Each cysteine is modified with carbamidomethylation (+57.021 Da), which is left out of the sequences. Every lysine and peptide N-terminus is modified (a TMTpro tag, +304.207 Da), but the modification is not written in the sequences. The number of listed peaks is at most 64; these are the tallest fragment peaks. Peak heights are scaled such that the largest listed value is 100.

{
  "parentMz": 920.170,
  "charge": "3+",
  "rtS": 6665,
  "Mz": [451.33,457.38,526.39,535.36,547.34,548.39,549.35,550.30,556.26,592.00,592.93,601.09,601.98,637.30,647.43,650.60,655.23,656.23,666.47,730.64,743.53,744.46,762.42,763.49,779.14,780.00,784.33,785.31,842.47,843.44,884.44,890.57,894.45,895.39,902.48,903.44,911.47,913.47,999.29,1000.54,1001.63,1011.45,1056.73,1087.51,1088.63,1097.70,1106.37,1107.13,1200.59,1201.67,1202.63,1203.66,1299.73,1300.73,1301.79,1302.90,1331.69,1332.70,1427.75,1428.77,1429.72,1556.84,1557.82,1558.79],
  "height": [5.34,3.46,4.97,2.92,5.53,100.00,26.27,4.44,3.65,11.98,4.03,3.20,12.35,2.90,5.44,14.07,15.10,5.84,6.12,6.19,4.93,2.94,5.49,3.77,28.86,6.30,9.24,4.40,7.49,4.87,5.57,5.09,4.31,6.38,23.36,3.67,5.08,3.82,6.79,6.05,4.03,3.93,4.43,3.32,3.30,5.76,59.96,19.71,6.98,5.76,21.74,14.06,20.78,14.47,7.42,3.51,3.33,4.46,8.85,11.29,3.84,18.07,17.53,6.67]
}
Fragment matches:
y1 451.33
y2 548.39
y3 647.43
y4 762.42
y5 890.57
y8 1202.63
y8^2 601.98
y9 1331.69
y9^2 666.47
b4 743.53
b5 842.47
b6 913.47
b9 1200.59
b10 1299.73
b10^2 650.60
b11 1427.75
b12 1556.84
b12^2 779.14
b18^2 1106.37
b6-H2O 895.39
y2 M+1 549.35
b5 M+1 843.44
b9 M+1 1201.67
y8 M+1 1203.66
b10 M+1 1300.73
b12 M+1 1557.82
Top candidate: GFSFVASSLVQEPSQQDVPK
ID confidence: high, 99%
Chemical formula: C112[13C]14H198N26[15N]4O38; Explained intensity: 64%; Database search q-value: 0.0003; Observed mass: 2757.488 Da; Stretches of unproven order: G1-F4, S7-L9, P13-Q15

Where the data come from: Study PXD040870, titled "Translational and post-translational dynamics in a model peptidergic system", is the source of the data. The sample was prepared from Rattus norvegicus. Proteome and phosphoproteome of rat supraoptic nucleus (neuronal cell bodies) and neurointermediate lobe (axonal terminals) were compared between control rats and rats water-deprived for 48 hours. Samples were TMTpro 16-plex labelled, pooled and fractionated by high pH reversed-phase chromatography before LC-MS/MS. Conditions of this sample: strain: Sprague Dawley; material: supraoptic nucleus (neuronal cell bodies); group: treatments mixed within TMT plex: control and 48 h water deprivation; fraction: 13. The protease here was trypsin. Precursors were fragmented using CID; instrument: Orbitrap Fusion Lumos. Expect fragment mass errors of up to 0.5 m/z.